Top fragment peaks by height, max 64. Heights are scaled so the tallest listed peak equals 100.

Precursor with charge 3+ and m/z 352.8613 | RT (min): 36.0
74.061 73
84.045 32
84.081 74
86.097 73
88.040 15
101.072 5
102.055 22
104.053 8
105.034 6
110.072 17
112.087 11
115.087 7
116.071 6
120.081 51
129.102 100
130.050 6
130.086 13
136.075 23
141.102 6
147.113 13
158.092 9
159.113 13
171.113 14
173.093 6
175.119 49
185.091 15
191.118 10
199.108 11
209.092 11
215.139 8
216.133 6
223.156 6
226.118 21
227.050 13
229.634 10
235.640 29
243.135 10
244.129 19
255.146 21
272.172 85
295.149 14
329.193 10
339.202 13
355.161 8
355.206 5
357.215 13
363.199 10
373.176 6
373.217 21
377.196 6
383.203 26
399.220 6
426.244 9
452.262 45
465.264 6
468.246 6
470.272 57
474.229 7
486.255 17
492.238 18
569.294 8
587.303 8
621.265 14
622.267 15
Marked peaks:
y2: 272.172
immonium K-17: 84.081
immonium T: 74.061
immonium L/I: 86.097
y4: 470.272
y1: 175.119
y4-18: 452.262
immonium E-18: 84.045
y4^2+: 235.640
immonium E: 102.055
y2-17: 255.146
b2-18: 226.118
y3: 373.217
b2: 244.129
b4: 486.255
a1: 88.040
int. TP-28: 171.113
b3: 357.215
b3-18: 339.202
immonium R-17: 112.087
int. TP: 199.108
int. IE: 243.135
y1-17: 158.092
int. IE-28: 215.139
b5: 587.303
b5-18: 569.294
b4-18: 468.246
a2: 216.133
y3-18: 355.206
Best hit: DKIETPTPR (99%)
Elemental formula: C45H77N13O16; Mass error: +0.9 ppm; Intensity explained: 61%; Backbone bonds with an ion: 7 of 8; Neutral mass: 1055.562 Da; Residues whose order the peaks leave open: D1-K2

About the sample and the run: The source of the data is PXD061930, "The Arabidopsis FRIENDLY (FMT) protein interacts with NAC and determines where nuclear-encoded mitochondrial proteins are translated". Sample source (organism): Arabidopsis thaliana. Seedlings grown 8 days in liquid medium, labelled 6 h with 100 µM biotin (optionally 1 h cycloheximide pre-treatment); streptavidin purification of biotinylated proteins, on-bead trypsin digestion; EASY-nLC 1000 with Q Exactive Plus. Recorded for this sample: material: seedlings; time: 8 days growth, 6 h biotin labelling; medium: liquid medium; extract: streptavidin-purified biotinylated proteins, on-bead trypsin digest. Proteolysis: trypsin. Which instrument? Q Exactive Plus.